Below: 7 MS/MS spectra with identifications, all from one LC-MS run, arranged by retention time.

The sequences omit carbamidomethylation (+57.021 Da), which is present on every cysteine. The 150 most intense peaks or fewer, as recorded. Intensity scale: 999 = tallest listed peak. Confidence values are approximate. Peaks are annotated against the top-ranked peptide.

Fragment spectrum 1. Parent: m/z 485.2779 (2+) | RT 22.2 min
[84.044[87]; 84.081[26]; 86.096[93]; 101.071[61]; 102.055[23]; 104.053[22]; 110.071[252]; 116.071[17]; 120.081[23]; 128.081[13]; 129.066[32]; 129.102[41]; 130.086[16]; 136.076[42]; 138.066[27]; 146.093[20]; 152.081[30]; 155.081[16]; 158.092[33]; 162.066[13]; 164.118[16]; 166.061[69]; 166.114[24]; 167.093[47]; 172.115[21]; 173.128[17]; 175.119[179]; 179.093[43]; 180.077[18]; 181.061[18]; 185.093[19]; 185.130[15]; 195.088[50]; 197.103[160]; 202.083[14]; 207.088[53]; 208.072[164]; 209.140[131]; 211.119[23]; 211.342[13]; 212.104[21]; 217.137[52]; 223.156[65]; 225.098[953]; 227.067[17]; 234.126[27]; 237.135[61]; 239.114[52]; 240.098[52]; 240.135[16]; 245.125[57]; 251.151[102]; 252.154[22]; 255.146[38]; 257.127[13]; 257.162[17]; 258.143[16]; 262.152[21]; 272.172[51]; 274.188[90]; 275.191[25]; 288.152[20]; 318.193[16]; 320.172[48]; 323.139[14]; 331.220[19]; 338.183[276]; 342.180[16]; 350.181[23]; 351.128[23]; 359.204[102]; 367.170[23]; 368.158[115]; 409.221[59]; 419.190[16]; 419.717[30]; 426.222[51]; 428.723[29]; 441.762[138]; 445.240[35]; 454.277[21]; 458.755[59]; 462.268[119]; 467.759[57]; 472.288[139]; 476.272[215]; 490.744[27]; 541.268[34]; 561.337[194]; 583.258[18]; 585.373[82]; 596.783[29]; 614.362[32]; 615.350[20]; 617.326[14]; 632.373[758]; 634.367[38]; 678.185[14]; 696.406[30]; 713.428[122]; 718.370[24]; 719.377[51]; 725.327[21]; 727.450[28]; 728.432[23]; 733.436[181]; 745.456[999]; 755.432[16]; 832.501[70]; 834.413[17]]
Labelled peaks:
m/z 175.119: y1 +R
m/z 262.152: y2 +S
m/z 462.268: y4 +SL
m/z 561.337: y5 +V
m/z 632.373: y6 +A
m/z 745.456: y7 +L
m/z 441.762: y8²⁺ +H
m/z 225.098: b2 +SH
m/z 338.183: b3 +L
m/z 409.221: b4 +A
m/z 158.092: y1-NH3
m/z 245.125: y2-NH3
m/z 445.240: y4-NH3
m/z 614.362: y6-H2O
m/z 615.350: y6-NH3
m/z 727.450: y7-H2O
m/z 728.432: y7-NH3
m/z 207.088: b2-H2O
m/z 320.172: b3-H2O
m/z 197.103: a2
m/z 476.272: precursor-H2O²⁺
m/z 185.130: internal-LA
m/z 223.156: internal-HL-CO
m/z 240.135: internal-AVS-H2O
m/z 251.151: internal-HL
m/z 258.143: internal-AVS
m/z 86.096: imm. L/I
m/z 110.071: imm. H
m/z 252.154: internal-HL isotope
Suggested sequence: SHLAVSLSR (high)
Precursor neutral mass: 968.541 Da

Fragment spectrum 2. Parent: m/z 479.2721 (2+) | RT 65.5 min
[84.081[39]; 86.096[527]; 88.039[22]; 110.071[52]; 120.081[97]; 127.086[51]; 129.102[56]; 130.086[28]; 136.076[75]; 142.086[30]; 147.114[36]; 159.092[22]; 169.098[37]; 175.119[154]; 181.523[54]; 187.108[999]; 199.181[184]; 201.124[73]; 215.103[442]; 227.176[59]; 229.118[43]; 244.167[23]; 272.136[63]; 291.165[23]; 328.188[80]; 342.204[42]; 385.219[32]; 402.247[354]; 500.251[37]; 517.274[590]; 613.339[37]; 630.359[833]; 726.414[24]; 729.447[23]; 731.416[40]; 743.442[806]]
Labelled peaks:
m/z 175.119: y1 +R
m/z 402.247: y3 +LN
m/z 517.274: y4 +D
m/z 630.359: y5 +L
m/z 743.442: y6 +L
m/z 215.103: b2 +DV
m/z 328.188: b3 +L
m/z 272.136: y2-NH3
m/z 385.219: y3-NH3
m/z 500.251: y4-NH3
m/z 726.414: y6-NH3
m/z 88.039: a1
m/z 187.108: a2
m/z 199.181: internal-LL-CO
m/z 201.124: internal-LD-CO
m/z 227.176: internal-LL
m/z 229.118: internal-LD
m/z 342.204: internal-LLD
m/z 86.096: imm. L/I
Suggested sequence: DVLLDLNR (high)
Precursor neutral mass: 956.530 Da

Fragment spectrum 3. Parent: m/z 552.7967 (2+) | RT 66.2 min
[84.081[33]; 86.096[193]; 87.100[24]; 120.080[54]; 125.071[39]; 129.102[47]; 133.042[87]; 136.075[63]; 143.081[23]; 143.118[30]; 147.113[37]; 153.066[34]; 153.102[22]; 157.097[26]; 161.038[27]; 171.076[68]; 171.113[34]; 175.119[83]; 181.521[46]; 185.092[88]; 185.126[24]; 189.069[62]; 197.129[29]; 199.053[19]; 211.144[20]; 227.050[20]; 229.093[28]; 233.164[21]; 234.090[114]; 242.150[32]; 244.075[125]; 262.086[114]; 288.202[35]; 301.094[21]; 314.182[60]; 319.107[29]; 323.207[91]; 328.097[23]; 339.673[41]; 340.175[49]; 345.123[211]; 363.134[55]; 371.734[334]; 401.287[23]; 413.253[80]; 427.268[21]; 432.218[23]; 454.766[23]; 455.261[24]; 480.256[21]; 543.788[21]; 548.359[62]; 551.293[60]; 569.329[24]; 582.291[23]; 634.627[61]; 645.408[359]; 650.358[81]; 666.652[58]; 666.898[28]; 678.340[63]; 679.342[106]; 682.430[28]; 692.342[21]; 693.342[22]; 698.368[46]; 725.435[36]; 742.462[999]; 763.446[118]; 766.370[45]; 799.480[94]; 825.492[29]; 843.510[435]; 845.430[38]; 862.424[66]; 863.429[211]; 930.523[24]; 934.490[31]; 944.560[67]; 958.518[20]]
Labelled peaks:
m/z 175.119: y1 +R
m/z 288.202: y2 +L
m/z 401.287: y3 +L
m/z 548.359: y4 +F
m/z 645.408: y5 +P
m/z 323.207: y5²⁺
m/z 742.462: y6 +P
m/z 371.734: y6²⁺
m/z 843.510: y7 +T
m/z 944.560: y8 +T
m/z 262.086: b2 +CT
m/z 363.134: b3 +T
m/z 725.435: y6-NH3
m/z 825.492: y7-H2O
m/z 413.253: y7-H2O²⁺
m/z 244.075: b2-H2O
m/z 345.123: b3-H2O
m/z 133.042: a1
m/z 234.090: a2
m/z 543.788: precursor-H2O²⁺
m/z 86.096: imm. L/I
m/z 120.080: imm. F
m/z 87.100: imm. L/I isotope
Suggested sequence: CTTPPFLLR (high)
Precursor neutral mass: 1103.579 Da

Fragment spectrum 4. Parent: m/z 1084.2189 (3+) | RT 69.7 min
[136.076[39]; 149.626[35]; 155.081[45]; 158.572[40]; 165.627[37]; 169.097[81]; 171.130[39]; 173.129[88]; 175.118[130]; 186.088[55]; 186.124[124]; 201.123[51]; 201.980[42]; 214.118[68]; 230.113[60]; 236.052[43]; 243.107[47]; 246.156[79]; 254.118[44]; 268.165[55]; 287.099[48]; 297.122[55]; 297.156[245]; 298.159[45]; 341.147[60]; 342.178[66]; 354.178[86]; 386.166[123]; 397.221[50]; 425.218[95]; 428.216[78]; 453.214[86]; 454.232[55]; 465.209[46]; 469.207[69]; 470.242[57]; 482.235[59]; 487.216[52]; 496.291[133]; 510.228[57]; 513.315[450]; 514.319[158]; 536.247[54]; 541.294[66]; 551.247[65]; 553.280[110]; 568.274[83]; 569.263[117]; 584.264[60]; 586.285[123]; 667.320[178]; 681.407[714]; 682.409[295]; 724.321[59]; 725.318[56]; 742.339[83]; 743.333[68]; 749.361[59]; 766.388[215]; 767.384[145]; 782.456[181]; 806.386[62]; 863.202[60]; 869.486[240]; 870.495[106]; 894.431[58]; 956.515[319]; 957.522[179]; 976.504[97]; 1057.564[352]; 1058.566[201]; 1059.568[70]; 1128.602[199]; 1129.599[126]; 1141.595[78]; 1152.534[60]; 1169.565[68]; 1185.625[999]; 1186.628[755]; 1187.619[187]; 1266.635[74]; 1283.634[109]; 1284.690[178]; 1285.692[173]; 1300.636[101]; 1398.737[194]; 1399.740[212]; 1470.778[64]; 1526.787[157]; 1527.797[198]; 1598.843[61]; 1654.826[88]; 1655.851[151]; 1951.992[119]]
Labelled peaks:
m/z 175.118: y1 +R
m/z 246.156: y2 +A
m/z 513.315: y5 +PGI
m/z 681.407: y7 +PA
m/z 782.456: y8 +T
m/z 869.486: y9 +S
m/z 956.515: y10 +S
m/z 1057.564: y11 +T
m/z 1128.602: y12 +A
m/z 1185.625: y13 +G
m/z 1284.690: y14 +V
m/z 1398.737: y15 +N
m/z 1526.787: y17 +GA
m/z 201.123: b2 +TV
m/z 487.216: b5 +GDN
m/z 586.285: b6 +V
m/z 1300.636: b14
m/z 496.291: y5-NH3
m/z 469.207: b5-H2O
m/z 568.274: b6-H2O
m/z 569.263: b6-NH3
m/z 742.339: b8-H2O
m/z 173.129: a2
m/z 155.081: internal-PG
m/z 169.097: internal-PA
m/z 186.088: internal-QG
m/z 186.124: internal-NV-CO
m/z 214.118: internal-NV
m/z 230.113: internal-SAA
m/z 243.107: internal-GAN
m/z 268.165: internal-PGI
m/z 287.099: internal-GDN
m/z 297.156: internal-PAQ
m/z 342.178: internal-GANV
m/z 354.178: internal-PAQG
m/z 386.166: internal-VGDN
m/z 425.218: internal-PAQGA
m/z 428.216: internal-PTSAA
m/z 482.235: internal-PAQGAG
m/z 298.159: internal-PAQ isotope
m/z 514.319: y5 isotope
m/z 682.409: y7 isotope
m/z 870.495: y9 isotope
m/z 957.522: y10 isotope
m/z 1058.566: y11 isotope
m/z 1059.568: y11 2nd isotope
m/z 1129.599: y12 isotope
m/z 1186.628: y13 isotope
m/z 1285.692: y14 isotope
m/z 1399.740: y15 isotope
m/z 1527.797: y17 isotope
Suggested sequence: TVGDNVSSPTSAALPAQGAGANVGATSSTPAPGIAR (high)
Precursor neutral mass: 3249.635 Da

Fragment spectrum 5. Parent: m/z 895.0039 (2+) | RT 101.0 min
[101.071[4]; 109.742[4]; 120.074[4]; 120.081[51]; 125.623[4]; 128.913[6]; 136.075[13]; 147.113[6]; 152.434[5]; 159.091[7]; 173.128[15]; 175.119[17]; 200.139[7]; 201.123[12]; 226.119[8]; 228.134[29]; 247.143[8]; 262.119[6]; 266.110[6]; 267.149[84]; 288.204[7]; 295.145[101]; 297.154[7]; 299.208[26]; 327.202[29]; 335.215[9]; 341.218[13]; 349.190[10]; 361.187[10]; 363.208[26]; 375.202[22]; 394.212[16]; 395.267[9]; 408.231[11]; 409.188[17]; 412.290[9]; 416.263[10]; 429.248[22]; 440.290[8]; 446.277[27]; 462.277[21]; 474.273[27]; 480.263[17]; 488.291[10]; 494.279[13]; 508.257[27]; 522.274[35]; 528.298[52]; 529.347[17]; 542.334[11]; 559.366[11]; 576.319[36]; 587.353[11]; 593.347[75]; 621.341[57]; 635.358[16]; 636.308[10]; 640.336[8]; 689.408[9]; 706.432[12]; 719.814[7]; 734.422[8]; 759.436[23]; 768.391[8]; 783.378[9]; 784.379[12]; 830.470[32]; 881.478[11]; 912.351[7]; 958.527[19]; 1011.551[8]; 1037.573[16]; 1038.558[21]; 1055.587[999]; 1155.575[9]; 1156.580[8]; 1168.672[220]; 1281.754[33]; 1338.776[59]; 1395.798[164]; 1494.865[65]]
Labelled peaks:
m/z 175.119: y1 +R
m/z 288.204: y2 +I
m/z 416.263: y3 +Q
m/z 529.347: y4 +L
m/z 759.436: y6 +TE
m/z 830.470: y7 +A
m/z 958.527: y8 +Q
m/z 1055.587: y9 +P
m/z 528.298: y9²⁺
m/z 1168.672: y10 +I
m/z 1281.754: y11 +I
m/z 1338.776: y12 +G
m/z 1395.798: y13 +G
m/z 1494.865: y14 +V
m/z 295.145: b2 +FF
m/z 394.212: b3 +V
m/z 508.257: b5 +GG
m/z 621.341: b6 +I
m/z 734.422: b7 +I
m/z 1037.573: y9-H2O
m/z 1038.558: y9-NH3
m/z 267.149: a2
m/z 480.263: a5
m/z 593.347: a6
m/z 706.432: a7
m/z 226.119: internal-PQ
m/z 228.134: internal-GGI
m/z 247.143: internal-FV
m/z 297.154: internal-PQA
m/z 327.202: internal-VGGI
m/z 341.218: internal-GGII
m/z 361.187: internal-FVGG
m/z 640.336: internal-PQATEL
m/z 101.071: imm. Q
m/z 120.081: imm. F
Suggested sequence: FFVGGIIPQATELQIR (high)
Precursor neutral mass: 1787.993 Da

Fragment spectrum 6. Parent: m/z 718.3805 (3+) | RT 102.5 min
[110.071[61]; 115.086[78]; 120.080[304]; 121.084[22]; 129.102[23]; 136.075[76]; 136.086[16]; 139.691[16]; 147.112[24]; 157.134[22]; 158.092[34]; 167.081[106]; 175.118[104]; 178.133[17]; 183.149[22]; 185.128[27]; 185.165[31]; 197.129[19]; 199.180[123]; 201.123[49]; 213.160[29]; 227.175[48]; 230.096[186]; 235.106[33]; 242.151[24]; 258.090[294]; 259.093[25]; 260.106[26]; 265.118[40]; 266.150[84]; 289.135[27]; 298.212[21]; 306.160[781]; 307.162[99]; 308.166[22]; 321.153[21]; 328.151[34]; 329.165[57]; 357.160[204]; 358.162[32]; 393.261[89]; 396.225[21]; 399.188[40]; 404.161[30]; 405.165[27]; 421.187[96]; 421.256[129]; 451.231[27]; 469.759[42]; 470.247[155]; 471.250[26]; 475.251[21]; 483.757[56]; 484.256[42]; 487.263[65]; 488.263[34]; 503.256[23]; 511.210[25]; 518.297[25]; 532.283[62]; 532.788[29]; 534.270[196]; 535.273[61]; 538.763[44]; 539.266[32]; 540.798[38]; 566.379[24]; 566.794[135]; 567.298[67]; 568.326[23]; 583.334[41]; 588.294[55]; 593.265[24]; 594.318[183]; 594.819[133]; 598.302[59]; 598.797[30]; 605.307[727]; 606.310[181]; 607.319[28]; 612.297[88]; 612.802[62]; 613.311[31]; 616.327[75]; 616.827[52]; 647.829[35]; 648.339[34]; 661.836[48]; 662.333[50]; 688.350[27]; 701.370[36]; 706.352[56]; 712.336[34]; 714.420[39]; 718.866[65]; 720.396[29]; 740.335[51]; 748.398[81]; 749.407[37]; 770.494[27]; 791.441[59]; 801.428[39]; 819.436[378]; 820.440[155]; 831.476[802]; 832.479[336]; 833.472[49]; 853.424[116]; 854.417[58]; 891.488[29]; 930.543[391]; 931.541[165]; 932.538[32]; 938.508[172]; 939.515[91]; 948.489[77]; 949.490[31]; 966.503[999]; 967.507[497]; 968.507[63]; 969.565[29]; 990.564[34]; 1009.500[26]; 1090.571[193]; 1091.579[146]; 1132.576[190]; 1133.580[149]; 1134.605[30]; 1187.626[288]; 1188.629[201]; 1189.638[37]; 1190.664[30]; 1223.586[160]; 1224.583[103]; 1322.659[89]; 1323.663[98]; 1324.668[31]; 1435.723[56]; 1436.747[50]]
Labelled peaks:
m/z 175.118: y1 +R
m/z 306.160: y2 +M
m/z 421.187: y3 +D
m/z 534.270: y4 +L
m/z 605.307: y5 +A
m/z 831.476: y7 +LI
m/z 930.543: y8 +V
m/z 1090.571: y9 +C
m/z 1187.626: y10 +P
m/z 594.318: y10²⁺
m/z 227.175: b2 +LL
m/z 421.256: b4 +GH
m/z 748.398: b7 +PTE
m/z 819.436: b8 +A
m/z 966.503: b9 +F
m/z 483.757: b9²⁺
m/z 532.283: b10²⁺ +P
m/z 1223.586: b11 +C
m/z 612.297: b11²⁺
m/z 1322.659: b12 +V
m/z 661.836: b12²⁺
m/z 158.092: y1-NH3
m/z 289.135: y2-NH3
m/z 404.161: y3-NH3
m/z 701.370: y6-NH3
m/z 801.428: b8-H2O
m/z 948.489: b9-H2O
m/z 199.180: a2
m/z 393.261: a4
m/z 791.441: a8
m/z 938.508: a9
m/z 157.134: internal-IA-CO
m/z 185.128: internal-IA
m/z 185.165: internal-VL-CO
m/z 213.160: internal-VL
m/z 230.096: internal-PC-CO
m/z 258.090: internal-PC
m/z 260.106: internal-CV
m/z 298.212: internal-LIA
m/z 328.151: internal-PTE
m/z 357.160: internal-PCV
m/z 399.188: internal-PTEA
m/z 470.247: internal-PCVL
m/z 110.071: imm. H
m/z 120.080: imm. F
m/z 121.084: imm. F isotope
m/z 259.093: internal-PC isotope
m/z 307.162: y2 isotope
m/z 308.166: y2 2nd isotope
m/z 358.162: internal-PCV isotope
m/z 471.250: internal-PCVL isotope
m/z 484.256: b9²⁺ isotope
m/z 532.788: b10²⁺ isotope
m/z 535.273: y4 isotope
m/z 594.819: y10²⁺ isotope
m/z 606.310: y5 isotope
m/z 607.319: y5 2nd isotope
m/z 612.802: b11²⁺ isotope
m/z 662.333: b12²⁺ isotope
m/z 749.407: b7 isotope
m/z 820.440: b8 isotope
m/z 832.479: y7 isotope
m/z 931.541: y8 isotope
m/z 932.538: y8 2nd isotope
m/z 939.515: a9 isotope
m/z 949.490: b9-H2O isotope
m/z 967.507: b9 isotope
m/z 968.507: b9 2nd isotope
m/z 1091.579: y9 isotope
m/z 1188.629: y10 isotope
m/z 1189.638: y10 2nd isotope
m/z 1224.583: b11 isotope
m/z 1323.663: b12 isotope
m/z 1324.668: b12 2nd isotope
Suggested sequence: LLGHPTEAFPCVLIALDMR (high)
Precursor neutral mass: 2152.120 Da

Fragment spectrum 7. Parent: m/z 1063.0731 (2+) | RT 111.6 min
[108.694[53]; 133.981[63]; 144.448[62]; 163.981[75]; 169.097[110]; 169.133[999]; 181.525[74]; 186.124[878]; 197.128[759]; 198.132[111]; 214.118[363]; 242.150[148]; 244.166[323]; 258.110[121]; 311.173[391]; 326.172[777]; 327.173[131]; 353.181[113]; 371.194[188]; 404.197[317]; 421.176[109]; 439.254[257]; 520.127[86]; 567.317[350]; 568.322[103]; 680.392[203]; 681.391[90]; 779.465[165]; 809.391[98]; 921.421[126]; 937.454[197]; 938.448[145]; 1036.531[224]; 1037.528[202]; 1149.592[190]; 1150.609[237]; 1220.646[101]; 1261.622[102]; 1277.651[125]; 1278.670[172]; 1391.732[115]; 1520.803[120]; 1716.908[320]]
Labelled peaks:
m/z 244.166: y2 +PK
m/z 404.197: y3 +C
m/z 809.391: y6 +EYL
m/z 937.454: y7 +Q
m/z 1036.531: y8 +V
m/z 1149.592: y9 +I
m/z 1277.651: y10 +Q
m/z 214.118: b2 +NV
m/z 311.173: b3 +P
m/z 186.124: a2
m/z 326.172: internal-PVE
m/z 353.181: internal-ELQ-H2O
m/z 371.194: internal-ELQ
m/z 421.176: internal-QEY
m/z 439.254: internal-PVEL
m/z 567.317: internal-PVELQ
m/z 327.173: internal-PVE isotope
m/z 568.322: internal-PVELQ isotope
m/z 1037.528: y8 isotope
Suggested sequence: NVPVPVELQIVQEYLCPK (high)
Precursor neutral mass: 2124.132 Da

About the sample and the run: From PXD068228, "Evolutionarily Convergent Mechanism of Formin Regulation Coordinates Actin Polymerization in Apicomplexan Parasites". Species sampled: Toxoplasma gondii ME49. Sample details: strain: ME49; extract: in-gel tryptic digest. The proteins had been digested by trypsin. Instrument used: Orbitrap Eclipse.